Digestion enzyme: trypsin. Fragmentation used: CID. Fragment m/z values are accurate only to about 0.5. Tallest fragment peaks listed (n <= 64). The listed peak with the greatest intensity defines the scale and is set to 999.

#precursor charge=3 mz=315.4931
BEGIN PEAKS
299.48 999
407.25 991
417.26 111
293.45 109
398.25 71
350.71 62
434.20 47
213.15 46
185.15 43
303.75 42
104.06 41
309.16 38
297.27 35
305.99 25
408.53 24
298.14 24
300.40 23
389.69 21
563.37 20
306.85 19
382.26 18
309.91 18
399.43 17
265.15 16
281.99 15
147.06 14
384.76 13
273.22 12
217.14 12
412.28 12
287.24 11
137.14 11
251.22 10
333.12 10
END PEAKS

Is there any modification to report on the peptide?
No, nothing to report.

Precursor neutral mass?
943.457 Da. Working: subtract the proton mass 1.00728 from the m/z, then multiply by 3.

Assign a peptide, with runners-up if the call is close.
MLHETWK [99%]

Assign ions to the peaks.
ion	m/z
y5++	350.71
y6++	407.25
y3-NH3	417.26
y3	434.20